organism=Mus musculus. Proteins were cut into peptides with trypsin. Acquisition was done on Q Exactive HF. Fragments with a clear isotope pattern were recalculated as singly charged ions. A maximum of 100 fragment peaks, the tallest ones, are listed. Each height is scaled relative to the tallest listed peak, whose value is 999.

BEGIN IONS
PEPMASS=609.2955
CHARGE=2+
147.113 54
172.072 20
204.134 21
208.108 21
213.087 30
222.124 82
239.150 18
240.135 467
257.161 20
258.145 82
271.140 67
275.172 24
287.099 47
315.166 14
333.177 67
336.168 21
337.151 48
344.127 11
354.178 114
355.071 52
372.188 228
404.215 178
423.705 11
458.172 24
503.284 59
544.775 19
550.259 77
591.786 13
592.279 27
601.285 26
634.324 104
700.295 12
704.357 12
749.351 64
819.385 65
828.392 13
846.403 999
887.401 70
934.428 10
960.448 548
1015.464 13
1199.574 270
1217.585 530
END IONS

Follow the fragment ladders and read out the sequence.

Precursor m/z 609.2955 at 2+ works out to 1216.576 Da neutral mass.

y series, C-terminal end first, starting from the mass of water plus a proton (19.018):
y1 147.113: +128.095 = K
y 333.177: +186.064 = a gap consistent with W, or A + D, or E + G
y 404.215: +71.038 = A
y 503.284: +99.069 = V
y 634.324: +131.040 = M
y 749.351: +115.027 = D
y 846.403: +97.052 = P
y 960.448: +114.045 = N
End of the y ladder to MH+: 257.14 = a gap consistent with A + W, or E + K, or R + T

From the N-terminus, the b series, with one proton (1.007) as its origin:
b2 258.145: +257.138 = a gap consistent with E + K, or R + T
b3 372.188: +114.043 = N

These steps get as far as <gap 257.138>NPDMVA<gap 186.064>K, leaving the gaps open.

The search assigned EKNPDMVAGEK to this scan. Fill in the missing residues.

EK weighs 257.138, for the gap of 257.138.
GE weighs 186.064, for the gap of 186.064.
The peptide's calculated mass is 1216.576 Da.

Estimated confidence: 0.99
Fragment ions: y1 at 147.113; internal PD at 213.087; b2-H2O at 240.135; b2 at 258.145; y3-H2O at 315.166; y3 at 333.177; internal PDM at 344.127; b3-H2O at 354.178; b3 at 372.188; y4 at 404.215; y8++ at 423.705; internal NPDM at 458.172; y5 at 503.284; y10++ at 544.775; y6 at 634.324; y7 at 749.351; y8-H2O at 828.392; y8 at 846.403; y9 at 960.448; prec at 1217.585